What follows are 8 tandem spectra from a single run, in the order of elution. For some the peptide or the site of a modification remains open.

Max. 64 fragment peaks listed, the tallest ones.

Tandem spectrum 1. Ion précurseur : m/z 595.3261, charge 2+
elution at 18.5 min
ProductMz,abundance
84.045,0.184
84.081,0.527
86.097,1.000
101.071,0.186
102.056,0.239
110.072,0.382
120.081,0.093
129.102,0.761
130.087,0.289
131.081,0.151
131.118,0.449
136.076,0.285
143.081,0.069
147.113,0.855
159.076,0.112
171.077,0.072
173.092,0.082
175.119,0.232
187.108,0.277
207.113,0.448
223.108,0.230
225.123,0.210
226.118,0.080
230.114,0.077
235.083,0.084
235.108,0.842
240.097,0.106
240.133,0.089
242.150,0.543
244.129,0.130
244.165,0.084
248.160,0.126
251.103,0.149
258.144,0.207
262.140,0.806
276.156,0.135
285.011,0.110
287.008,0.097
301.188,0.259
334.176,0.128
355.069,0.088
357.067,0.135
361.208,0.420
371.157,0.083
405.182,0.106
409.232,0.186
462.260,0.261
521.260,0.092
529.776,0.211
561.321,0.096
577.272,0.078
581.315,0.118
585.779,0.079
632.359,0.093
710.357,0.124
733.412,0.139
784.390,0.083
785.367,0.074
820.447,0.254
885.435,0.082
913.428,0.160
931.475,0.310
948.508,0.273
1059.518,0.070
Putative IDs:
  IQQSTAVK[+58.0055]EK 0.75
Assignments:
- 84.045: immonium E-H2O
- 84.081: immonium K-NH3
- 86.097: immonium L/I
- 101.071: immonium Q
- 102.056: immonium E
- 129.102: y(1)-H2O
- 130.087: y(1)-NH3
- 147.113: y(1)
- 225.123: b(2)-NH3
- 242.150: b(2)
- 258.144: y(2)-H2O
- 276.156: y(2)
- 462.260: y(3)
- 529.776: y(9)-H2O(2+)
- 561.321: y(4)
- 632.359: y(5)
- 733.412: y(6)
- 820.447: y(7)
- 931.475: y(8)-NH3
- 948.508: y(8)
- 1059.518: y(9)-NH3

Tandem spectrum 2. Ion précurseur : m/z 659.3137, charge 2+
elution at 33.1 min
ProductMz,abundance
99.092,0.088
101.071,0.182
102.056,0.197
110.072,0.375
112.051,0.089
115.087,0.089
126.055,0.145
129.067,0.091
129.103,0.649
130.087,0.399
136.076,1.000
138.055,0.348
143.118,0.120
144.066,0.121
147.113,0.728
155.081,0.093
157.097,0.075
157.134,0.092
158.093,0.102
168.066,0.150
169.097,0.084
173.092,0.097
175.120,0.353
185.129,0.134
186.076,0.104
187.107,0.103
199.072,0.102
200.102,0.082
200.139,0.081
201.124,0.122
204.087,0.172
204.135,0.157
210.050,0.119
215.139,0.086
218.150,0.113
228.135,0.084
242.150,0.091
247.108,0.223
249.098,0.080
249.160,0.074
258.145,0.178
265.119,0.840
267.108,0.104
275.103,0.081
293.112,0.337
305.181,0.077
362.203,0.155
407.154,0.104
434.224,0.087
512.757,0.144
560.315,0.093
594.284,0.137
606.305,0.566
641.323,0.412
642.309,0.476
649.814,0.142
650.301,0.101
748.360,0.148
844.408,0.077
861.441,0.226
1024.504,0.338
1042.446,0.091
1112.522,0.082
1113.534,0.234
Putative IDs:
  EYYIDRDSQK at M+1 0.99
Intensity explained: 47%; Cleavages seen: 7 of 9; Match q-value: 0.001; Stretches of unproven order: D5-D7
Assignments:
- 101.071: immonium Q
- 102.056: a(1)
- 129.103: y(1)-H2O
- 130.087: y(1)-NH3
- 136.076: immonium Y
- 147.113: y(1)
- 258.145: y(2)-NH3
- 265.119: a(2)
- 275.103: b(2)-H2O
- 293.112: b(2)
- 362.203: y(3)
- 512.757: y(8)(2+)
- 594.284: y(9)(2+)
- 650.301: precursor-NH3(2+)
- 748.360: y(6)
- 844.408: y(7)-NH3
- 861.441: y(7)
- 1024.504: y(8)
- 1042.446: b(8)

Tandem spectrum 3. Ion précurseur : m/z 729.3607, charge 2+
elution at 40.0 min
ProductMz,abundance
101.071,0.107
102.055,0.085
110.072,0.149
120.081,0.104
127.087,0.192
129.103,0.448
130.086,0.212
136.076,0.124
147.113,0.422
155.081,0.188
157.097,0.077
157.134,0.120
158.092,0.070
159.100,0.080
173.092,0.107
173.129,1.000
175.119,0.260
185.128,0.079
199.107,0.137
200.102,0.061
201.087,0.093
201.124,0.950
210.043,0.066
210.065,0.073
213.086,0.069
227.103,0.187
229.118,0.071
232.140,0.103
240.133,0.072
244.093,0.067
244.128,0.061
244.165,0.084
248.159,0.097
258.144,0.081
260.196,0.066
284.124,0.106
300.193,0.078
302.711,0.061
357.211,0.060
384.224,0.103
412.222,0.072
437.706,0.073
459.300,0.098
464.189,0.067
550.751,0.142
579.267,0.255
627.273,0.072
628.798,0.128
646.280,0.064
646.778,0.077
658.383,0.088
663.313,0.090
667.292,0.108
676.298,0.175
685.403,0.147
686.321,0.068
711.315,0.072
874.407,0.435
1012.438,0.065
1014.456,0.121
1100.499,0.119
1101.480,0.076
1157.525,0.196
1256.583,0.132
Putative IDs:
  TVVGPEPNHDYTK at M+1 0.99
Intensity explained: 65%; Cleavages seen: 7 of 12; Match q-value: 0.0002; Stretches of unproven order: T1-V2, P5-E6, P7-N8, H9-Y11
Assignments:
- 102.055: immonium E
- 110.072: immonium H
- 127.087: internal-GP-CO
- 129.103: y(1)-H2O
- 130.086: y(1)-NH3
- 136.076: immonium Y
- 147.113: y(1)
- 155.081: internal-GP
- 157.097: internal-VG
- 173.129: a(2)
- 199.107: internal-PE-CO
- 201.124: b(2)
- 227.103: internal-PE
- 248.159: y(2)
- 284.124: internal-GPE
- 300.193: b(3)
- 357.211: b(4)
- 437.706: y(7)(2+)
- 464.189: internal-PNHD
- 550.751: y(9)(2+)
- 579.267: y(10)(2+)
- 628.798: y(11)(2+)
- 646.280: y(5)-NH3
- 663.313: y(5)
- 874.407: y(7)
- 1100.499: y(9)
- 1157.525: y(10)
- 1256.583: y(11)

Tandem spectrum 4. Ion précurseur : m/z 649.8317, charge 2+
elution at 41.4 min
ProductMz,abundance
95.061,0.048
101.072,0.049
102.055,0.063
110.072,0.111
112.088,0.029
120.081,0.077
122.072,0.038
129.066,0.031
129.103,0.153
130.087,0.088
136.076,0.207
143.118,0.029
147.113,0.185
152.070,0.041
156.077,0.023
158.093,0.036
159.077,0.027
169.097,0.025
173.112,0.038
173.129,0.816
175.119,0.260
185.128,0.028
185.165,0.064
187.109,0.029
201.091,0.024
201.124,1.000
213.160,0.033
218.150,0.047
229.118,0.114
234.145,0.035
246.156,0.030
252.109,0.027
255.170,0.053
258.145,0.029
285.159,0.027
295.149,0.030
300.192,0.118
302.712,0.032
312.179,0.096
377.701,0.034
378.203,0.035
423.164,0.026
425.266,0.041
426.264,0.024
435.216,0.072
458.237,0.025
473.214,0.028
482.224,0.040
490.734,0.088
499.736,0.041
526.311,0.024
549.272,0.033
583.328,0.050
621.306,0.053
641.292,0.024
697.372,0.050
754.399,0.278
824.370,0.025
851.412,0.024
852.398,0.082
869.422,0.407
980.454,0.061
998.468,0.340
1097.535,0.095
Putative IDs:
  LSVEDENHRAK at M+1 0.99
Intensity explained: 71%; Cleavages seen: 6 of 10; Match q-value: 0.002; Stretches of unproven order: L1-S2, E6-R9
Assignments:
- 102.055: immonium E
- 110.072: immonium H
- 112.088: immonium R-NH3
- 129.103: y(1)-H2O
- 130.087: y(1)-NH3
- 147.113: y(1)
- 169.097: internal-SV-H2O
- 173.129: a(2)
- 187.109: internal-SV
- 201.124: b(2)
- 218.150: y(2)
- 229.118: internal-VE
- 252.109: internal-NH
- 300.192: b(3)
- 377.701: y(6)(2+)
- 378.203: y(6)(2+) M+1
- 435.216: y(7)(2+)
- 490.734: y(8)-H2O(2+)
- 499.736: y(8)(2+)
- 549.272: y(9)(2+)
- 754.399: y(6)
- 851.412: y(7)-H2O
- 852.398: y(7)-NH3
- 869.422: y(7)
- 980.454: y(8)-H2O
- 998.468: y(8)
- 1097.535: y(9)

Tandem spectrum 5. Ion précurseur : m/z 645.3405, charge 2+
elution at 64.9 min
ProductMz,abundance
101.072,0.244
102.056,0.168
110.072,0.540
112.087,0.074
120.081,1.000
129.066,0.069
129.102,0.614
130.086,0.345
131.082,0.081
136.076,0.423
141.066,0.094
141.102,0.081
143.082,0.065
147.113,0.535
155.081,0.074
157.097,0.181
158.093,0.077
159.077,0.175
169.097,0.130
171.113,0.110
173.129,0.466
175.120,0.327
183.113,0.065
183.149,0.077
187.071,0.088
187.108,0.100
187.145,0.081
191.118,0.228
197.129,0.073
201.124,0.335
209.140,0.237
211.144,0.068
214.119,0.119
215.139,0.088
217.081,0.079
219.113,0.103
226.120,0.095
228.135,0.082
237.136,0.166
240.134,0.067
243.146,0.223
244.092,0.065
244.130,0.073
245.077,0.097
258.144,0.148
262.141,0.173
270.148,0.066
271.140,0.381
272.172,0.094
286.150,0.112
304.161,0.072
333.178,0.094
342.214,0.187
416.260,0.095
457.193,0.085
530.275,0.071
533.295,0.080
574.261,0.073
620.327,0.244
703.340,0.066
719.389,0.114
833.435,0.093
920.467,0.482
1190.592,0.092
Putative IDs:
  VGGGVSNVSSLADK 0.99
Intensity explained: 35%; Cleavages seen: 12 of 13; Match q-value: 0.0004; Stretches of unproven order: S10-L11
Assignments:
- 129.102: a(2)
- 130.086: y(1)-NH3
- 147.113: y(1)
- 157.097: b(2)
- 214.119: b(3)
- 243.146: a(4)
- 244.130: y(2)-H2O
- 262.141: y(2)
- 271.140: b(4)
- 333.178: y(3)
- 530.275: y(11)-NH3(2+)
- 533.295: y(5)
- 620.327: y(6)
- 719.389: y(7)
- 833.435: y(8)
- 920.467: y(9)
- 1190.592: y(13)

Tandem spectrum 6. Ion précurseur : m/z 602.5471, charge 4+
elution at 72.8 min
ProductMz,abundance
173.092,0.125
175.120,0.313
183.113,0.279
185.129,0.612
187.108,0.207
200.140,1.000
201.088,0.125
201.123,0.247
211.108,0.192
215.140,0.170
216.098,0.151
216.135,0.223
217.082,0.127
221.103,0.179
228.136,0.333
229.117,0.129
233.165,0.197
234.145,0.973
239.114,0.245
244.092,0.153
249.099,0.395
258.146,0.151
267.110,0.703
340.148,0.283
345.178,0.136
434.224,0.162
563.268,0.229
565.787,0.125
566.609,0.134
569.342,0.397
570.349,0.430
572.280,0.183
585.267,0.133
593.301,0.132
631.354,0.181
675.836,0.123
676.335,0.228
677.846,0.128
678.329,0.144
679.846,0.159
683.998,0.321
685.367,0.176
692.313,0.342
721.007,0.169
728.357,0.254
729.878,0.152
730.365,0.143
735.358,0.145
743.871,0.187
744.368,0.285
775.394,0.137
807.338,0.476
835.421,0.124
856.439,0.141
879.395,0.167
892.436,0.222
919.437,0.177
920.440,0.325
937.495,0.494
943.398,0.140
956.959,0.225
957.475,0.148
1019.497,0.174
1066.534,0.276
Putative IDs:
  NLEHENTILREHLDEEAESK at M+1 0.98
Intensity explained: 40%; Cleavages seen: 12 of 19; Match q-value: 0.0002; Stretches of unproven order: N1-L2, T7-I8, L9-H12, A17-E18, S19-K20
Assignments:
- 173.092: y(3)-H2O(2+)
- 200.140: a(2)
- 211.108: b(2)-NH3
- 216.135: y(2)-H2O
- 228.136: b(2)
- 234.145: y(2)
- 340.148: b(3)-NH3
- 345.178: y(3)-H2O
- 434.224: y(4)
- 563.268: y(5)
- 572.280: b(14)(3+)
- 683.998: y(17)(3+)
- 692.313: y(6)
- 728.357: y(12)(2+)
- 735.358: b(12)-NH3(2+)
- 743.871: b(12)(2+)
- 744.368: b(12)(2+) M+1
- 807.338: y(7)
- 835.421: y(14)(2+)
- 892.436: y(15)(2+)
- 956.959: y(16)(2+)

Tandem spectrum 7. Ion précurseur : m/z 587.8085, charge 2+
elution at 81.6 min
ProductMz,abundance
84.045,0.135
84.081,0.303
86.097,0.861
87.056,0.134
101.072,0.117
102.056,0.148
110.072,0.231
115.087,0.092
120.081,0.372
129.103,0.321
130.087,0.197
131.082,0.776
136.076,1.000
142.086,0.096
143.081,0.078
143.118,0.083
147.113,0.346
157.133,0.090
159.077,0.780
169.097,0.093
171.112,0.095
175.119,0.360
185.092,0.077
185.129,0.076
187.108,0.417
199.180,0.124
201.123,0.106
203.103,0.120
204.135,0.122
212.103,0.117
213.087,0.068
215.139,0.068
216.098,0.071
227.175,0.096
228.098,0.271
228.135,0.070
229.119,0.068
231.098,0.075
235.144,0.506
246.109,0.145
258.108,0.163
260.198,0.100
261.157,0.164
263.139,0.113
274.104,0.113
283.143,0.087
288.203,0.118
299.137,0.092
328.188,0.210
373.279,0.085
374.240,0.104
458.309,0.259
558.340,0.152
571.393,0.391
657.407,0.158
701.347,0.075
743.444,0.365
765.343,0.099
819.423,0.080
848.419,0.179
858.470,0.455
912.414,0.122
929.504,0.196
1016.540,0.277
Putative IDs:
  SASADGDIGILR 0.99
Intensity explained: 41%; Cleavages seen: 8 of 11; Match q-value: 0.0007; Stretches of unproven order: S1-A2, G6-D7, G9-I10
Assignments:
- 86.097: immonium L/I
- 131.082: a(2)
- 159.077: b(2)
- 175.119: y(1)
- 228.098: b(3)-H2O
- 246.109: b(3)
- 274.104: internal-SAD
- 288.203: y(2)
- 299.137: b(4)-H2O
- 458.309: y(4)
- 571.393: y(5)
- 743.444: y(7)
- 858.470: y(8)
- 929.504: y(9)
- 1016.540: y(10)

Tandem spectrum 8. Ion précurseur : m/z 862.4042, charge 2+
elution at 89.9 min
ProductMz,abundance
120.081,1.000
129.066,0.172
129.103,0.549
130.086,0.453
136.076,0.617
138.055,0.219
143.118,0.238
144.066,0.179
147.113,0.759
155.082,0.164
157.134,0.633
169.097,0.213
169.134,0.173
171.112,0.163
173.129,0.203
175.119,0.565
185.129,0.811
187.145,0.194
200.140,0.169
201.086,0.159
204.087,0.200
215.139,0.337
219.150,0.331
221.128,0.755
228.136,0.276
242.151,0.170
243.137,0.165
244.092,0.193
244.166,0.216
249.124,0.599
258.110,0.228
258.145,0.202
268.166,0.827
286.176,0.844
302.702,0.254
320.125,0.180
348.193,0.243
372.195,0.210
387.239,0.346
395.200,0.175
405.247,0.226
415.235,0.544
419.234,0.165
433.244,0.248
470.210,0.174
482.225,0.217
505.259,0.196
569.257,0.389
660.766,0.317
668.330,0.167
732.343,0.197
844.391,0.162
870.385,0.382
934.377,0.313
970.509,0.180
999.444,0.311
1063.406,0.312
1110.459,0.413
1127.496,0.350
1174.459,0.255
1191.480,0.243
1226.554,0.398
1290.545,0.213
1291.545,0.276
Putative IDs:
  ALTFVQESDYSSM[+15.9949]TK at M+1 0.99
Intensity explained: 65%; Cleavages seen: 10 of 14; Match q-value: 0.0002; Stretches of unproven order: A1-L2, S8-Y10, M13-T14
Assignments:
- 120.081: immonium F
- 129.103: y(1)-H2O
- 130.086: y(1)-NH3
- 136.076: immonium Y
- 147.113: y(1)
- 157.134: a(2)
- 185.129: b(2)
- 187.145: internal-LT-CO
- 200.140: internal-VQ-CO
- 215.139: internal-LT
- 221.128: internal-TF-CO
- 228.136: internal-VQ
- 249.124: internal-TF
- 258.110: internal-QE
- 268.166: b(3)-H2O
- 286.176: b(3)
- 348.193: internal-TFV
- 395.200: y(3)
- 405.247: a(4)
- 415.235: b(4)-H2O
- 433.244: b(4)
- 482.225: y(4)
- 505.259: y(5)-CH4SO
- 569.257: y(5)
- 870.385: y(8)-CH4SO
- 934.377: y(8)
- 1063.406: y(9)
- 1174.459: y(10)-NH3
- 1191.480: y(10)
- 1226.554: y(11)-CH4SO
- 1290.545: y(11)
- 1291.545: y(11) M+1

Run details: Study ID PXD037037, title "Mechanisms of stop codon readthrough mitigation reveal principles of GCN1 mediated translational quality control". The study covers Caenorhabditis elegans and Homo sapiens. Proteins were cut into peptides with trypsin. The mass spectrometer used was Q Exactive HF, with HCD as the fragmentation method.